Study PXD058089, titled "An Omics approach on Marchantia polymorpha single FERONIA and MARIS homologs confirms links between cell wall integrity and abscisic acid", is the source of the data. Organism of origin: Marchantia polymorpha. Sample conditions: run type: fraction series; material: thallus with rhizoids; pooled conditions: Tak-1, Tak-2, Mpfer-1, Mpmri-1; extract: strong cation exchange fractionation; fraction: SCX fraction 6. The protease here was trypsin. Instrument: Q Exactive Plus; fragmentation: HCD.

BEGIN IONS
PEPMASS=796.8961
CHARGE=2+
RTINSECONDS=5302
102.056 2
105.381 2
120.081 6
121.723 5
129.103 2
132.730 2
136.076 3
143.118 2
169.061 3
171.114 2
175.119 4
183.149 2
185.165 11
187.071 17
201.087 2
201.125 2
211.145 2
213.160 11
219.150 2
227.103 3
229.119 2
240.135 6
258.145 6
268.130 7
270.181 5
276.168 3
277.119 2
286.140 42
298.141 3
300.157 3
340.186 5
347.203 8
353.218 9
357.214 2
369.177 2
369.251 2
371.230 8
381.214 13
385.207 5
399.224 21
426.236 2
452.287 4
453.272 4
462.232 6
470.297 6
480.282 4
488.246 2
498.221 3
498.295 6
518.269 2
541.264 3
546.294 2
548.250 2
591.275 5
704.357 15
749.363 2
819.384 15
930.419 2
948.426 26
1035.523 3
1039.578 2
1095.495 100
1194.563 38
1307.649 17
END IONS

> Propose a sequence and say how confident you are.
  EGVLVFEDLEDATR [99%]

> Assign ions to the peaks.
175.12 y1, 276.17 y2, 347.20 y3, 462.23 y4, 591.28 y5, 704.36 y6, 819.38 y7, 948.43 y8, 1095.50 y9, 548.25 y9^2, 1194.56 y10, 1307.65 y11, 187.07 b2, 286.14 b3, 399.22 b4, 498.30 b5, 930.42 y8-H2O, 169.06 b2-H2O, 268.13 b3-H2O, 381.21 b4-H2O, 480.28 b5-H2O, 102.06 a1, 258.15 a3, 371.23 a4, 470.30 a5, 185.17 internal VL-CO, 201.13 internal DL-CO, 213.16 internal VL, 229.12 internal DL, 270.18 internal GVL, 277.12 internal FE, 369.25 internal GVLV, 120.08 imm. F